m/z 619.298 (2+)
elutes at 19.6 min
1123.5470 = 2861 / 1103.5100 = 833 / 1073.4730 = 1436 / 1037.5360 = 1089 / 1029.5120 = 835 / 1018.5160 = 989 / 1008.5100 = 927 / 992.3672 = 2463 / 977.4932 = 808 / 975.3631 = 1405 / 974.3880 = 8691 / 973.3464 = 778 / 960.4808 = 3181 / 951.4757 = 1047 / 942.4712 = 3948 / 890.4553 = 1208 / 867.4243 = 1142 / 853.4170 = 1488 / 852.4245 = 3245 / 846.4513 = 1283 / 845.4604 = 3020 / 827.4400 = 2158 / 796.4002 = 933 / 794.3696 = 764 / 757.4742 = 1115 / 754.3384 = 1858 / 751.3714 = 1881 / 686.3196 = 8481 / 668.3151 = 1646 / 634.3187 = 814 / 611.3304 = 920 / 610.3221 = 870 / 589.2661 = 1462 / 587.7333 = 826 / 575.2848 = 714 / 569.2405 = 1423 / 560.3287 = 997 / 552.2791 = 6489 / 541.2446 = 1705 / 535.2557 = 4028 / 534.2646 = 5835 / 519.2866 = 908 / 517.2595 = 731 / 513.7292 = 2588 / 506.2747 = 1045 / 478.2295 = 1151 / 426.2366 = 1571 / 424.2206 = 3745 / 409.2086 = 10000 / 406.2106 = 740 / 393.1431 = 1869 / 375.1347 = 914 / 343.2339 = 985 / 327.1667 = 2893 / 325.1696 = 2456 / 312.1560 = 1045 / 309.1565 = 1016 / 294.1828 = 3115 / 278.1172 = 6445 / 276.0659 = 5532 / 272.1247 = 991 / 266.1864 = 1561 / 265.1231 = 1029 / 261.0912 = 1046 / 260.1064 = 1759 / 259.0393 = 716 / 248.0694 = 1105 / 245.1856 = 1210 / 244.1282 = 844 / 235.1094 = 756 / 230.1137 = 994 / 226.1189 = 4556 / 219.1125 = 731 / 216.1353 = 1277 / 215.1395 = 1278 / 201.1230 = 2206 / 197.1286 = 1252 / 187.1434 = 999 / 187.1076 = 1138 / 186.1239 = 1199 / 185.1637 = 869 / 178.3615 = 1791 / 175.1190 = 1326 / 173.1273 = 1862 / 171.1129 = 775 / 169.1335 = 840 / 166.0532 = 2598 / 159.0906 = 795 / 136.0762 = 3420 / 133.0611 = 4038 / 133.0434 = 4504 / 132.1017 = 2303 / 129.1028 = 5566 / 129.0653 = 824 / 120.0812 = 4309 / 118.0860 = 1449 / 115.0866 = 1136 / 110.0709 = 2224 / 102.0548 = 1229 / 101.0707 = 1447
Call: QPTPQPPVDC[Carbamidomethyl]V
Confidence: 99%
Other contenders: -
Mods: carbamidomethylation on C10
Molecular formula: C53H84N14O18S
Calculated monoisotopic mass: 1236.5809 Da
Share of listed intensity explained: 43%
Cleavages seen: 8 of 10
Protein match: Loricrin (LORICRIN, P23490)
Protein's organism: Homo sapiens
Stretches of unproven order: Q1-P2, P7-V8
Fragment annotation: a1 = 101.0707, y1 = 118.0860, imm(C(cam)) = 133.0434, b2 = 226.1189, y2-H2O = 260.1064, y2 = 278.1172, int. PPV = 294.1828, b3-H2O = 309.1565, int. PVD = 312.1560, b3 = 327.1667, y3-H2O = 375.1347, y3 = 393.1431, b4-H2O = 406.2106, int. PPVD = 409.2086, b4 = 424.2206, b5-H2O = 534.2646, b5-NH3 = 535.2557, b5 = 552.2791, int. PPVDC[Carbamidomethyl] = 569.2405, y5 = 589.2661, int. PQPPVD = 634.3187, y6-H2O = 668.3151, y6 = 686.3196, b8-H2O = 827.4400, b8 = 845.4604, b9-H2O = 942.4712, b9 = 960.4808

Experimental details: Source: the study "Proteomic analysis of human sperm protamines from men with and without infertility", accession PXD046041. This one is from Homo sapiens. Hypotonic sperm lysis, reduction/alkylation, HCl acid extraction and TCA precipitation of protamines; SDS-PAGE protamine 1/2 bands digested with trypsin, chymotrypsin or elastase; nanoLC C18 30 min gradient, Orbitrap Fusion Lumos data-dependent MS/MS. Conditions of this sample: material: sperm; extract: acid-extracted protamines, gel bands of protamine 1 and 2. Digest: trypsin. The peptides were measured on Orbitrap Fusion Lumos.